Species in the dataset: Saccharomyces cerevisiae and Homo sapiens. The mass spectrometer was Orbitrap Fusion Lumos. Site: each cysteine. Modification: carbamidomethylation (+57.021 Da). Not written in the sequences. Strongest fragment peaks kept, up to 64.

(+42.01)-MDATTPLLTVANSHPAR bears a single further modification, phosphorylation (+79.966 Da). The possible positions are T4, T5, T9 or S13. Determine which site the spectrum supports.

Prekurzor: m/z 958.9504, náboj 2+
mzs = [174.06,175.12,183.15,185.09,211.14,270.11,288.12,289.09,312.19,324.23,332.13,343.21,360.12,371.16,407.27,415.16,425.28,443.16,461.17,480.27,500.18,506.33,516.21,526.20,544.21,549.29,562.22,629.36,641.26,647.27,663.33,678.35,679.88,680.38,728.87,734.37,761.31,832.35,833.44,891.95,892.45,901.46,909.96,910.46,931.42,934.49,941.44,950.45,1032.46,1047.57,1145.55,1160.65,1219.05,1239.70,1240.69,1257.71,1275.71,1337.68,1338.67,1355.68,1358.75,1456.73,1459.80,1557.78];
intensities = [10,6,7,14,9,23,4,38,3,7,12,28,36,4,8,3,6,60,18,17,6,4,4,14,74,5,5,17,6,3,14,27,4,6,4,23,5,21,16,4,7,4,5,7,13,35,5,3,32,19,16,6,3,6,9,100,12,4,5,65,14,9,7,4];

site: S13 | peptide: (+42.01)-MDATTPLLTVANS(+79.97)HPAR. S13, not T9, is consistent with y6 at 761.31, y7 at 832.35 and y8 at 931.42. A fit to y12(2+) at 678.35, y9 at 1032.46 and y12 at 1355.68 is obtained with S13 and not with T5. y12(2+) at 678.35, y9 at 1032.46 and y12 at 1355.68 can be explained by S13 but not by T4.

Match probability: 0.99
Annotation:
ion	m/z
y12-98	1257.71
b5-18	544.21
y12	1355.68
b4-18	443.16
b2	289.09
b3	360.12
y9-98	934.49
y9	1032.46
y3	343.21
y12(2+)	678.35
int(DAT-18)	270.11
y7-98	734.37
y7	832.35
y10-98	1047.57
b4	461.17
y12-98(2+)	629.36
y4	480.27
y8-98	833.44
y10	1145.55
y6-98	663.33
y13-98	1358.75
y8	931.42
a3	332.13
b1	174.06
int(PL)	211.14
y13	1456.73
int(PLL)	324.23
parent-98(2+) isotope	910.46
y14-98	1459.80
int(PL-28)	183.15
y11-98	1160.65
y13-98(2+) isotope	680.38
b6-18	641.26
int(TPLL)	425.28
y1	175.12
y12-17	1338.67
parent-98(2+)	909.96
y6	761.31
y5-98	549.29
b5	562.22
y13-98(2+)	679.88
y14	1557.78
y12-18	1337.68
y13(2+)	728.87
int(DAT)	288.12
int(TPL)	312.19
y5	647.27